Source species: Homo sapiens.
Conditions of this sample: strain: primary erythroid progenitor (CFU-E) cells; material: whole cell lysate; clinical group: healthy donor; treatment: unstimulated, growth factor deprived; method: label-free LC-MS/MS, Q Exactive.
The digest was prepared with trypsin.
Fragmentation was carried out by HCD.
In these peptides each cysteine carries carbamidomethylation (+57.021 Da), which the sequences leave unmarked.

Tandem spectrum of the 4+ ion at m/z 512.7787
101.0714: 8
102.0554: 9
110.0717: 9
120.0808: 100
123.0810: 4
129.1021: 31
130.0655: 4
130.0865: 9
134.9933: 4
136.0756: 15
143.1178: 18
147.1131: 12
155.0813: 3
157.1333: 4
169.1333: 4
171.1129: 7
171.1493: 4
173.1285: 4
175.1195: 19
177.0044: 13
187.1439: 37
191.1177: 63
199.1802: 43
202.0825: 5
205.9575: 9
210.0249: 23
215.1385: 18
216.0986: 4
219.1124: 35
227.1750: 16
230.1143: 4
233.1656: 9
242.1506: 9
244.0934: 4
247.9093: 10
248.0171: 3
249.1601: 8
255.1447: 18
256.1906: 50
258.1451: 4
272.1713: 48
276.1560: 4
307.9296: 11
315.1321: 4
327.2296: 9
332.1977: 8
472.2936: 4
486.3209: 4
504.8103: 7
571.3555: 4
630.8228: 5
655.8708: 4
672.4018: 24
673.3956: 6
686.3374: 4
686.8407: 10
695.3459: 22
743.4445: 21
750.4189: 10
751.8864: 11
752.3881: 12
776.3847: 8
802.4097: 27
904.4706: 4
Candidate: AFLLTIENELKNEKEEK
Conf.: 0.99
Modified residues: none
Mass error: +1.0 ppm
Backbone bonds with an ion: 10 of 16
Protein match: Kinesin-like protein KIF20B (KIF20B, Q96Q89)
Species: Homo sapiens
Residues the ladder does not order: A1-F2, N8-L10, N12-E15
Assigned peaks: 102.0554 (imm(E)), 120.0808 (imm(F)), 129.1021 (y1-H2O), 130.0655 (y2-NH3++), 130.0865 (y1-NH3), 147.1131 (y1), 191.1177 (a2), 219.1124 (b2), 258.1451 (y2-H2O), 276.1560 (y2), 332.1977 (b3), 630.8228 (y10++), 686.3374 (y11-H2O++), 686.8407 (y11-NH3++), 695.3459 (y11++), 751.8864 (y12++), 752.3881 (y12++ isotope), 776.3847 (y6), 802.4097 (y13++), 904.4706 (y7)